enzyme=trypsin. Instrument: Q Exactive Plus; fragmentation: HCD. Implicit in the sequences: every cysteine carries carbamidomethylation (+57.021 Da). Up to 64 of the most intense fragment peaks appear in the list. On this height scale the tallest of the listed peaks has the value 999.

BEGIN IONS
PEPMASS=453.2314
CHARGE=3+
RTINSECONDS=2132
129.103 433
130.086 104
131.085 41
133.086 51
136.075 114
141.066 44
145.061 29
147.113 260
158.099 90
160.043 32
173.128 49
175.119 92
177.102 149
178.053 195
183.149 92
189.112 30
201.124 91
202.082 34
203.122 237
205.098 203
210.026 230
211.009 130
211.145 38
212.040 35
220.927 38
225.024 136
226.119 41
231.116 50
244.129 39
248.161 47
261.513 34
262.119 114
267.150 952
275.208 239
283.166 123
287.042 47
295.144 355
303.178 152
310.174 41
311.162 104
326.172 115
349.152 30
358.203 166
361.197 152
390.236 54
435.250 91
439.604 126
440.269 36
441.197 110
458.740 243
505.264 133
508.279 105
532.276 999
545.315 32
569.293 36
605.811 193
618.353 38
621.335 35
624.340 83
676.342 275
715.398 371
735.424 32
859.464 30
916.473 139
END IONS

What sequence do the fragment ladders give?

Precursor m/z 453.2314 at 3+ works out to 1356.672 Da neutral mass.

y series | from C-terminus | start H2O + H+ (19.018):
y1 147.113: +128.095 = K
y2 275.208: +128.095 = K
y3 390.236: +115.028 = D
y4 505.264: +115.028 = D
y5 618.353: +113.089 = L/I
y6 715.398: +97.045 = P
y8 859.464: +144.066 = a gap that fits G + S (order open)
y9 916.473: +57.009 = G
Final y -> MH+: 441.21 = a gap, not read here

From these steps alone: [441.21]G[144.066]PLDDKK. L = Leu or Ile.

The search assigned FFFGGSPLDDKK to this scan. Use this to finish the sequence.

441.21 = FFF (calculated 441.205)
144.066 = GS (calculated 144.053)
Whole peptide: calculated 1356.671 Da, measured 1356.672.

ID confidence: high
Assignments: 532.28 is y10++; 267.15 is a2+; 129.10 is y1-H2O+; 715.40 is y6+; 295.14 is b2+; 147.11 is y1+; 458.74 is y9++; 275.21 is y2+; 205.10 is int FG; 605.81 is y11++; 358.20 is y6++; 177.10 is int FG-CO; 916.47 is y9+; 505.26 is y4+; 326.17 is int PLD; 262.12 is int FGG; 441.20 is int PLDD; 130.09 is y1-NH3+; 183.15 is int PL-CO; 390.24 is y3+; 244.13 is y4-H2O++; 211.15 is int PL; 618.35 is y5+; 569.29 is int PLDDK; 202.08 is int GGS; 859.46 is y8+; 349.15 is int FGGS; 145.06 is int GS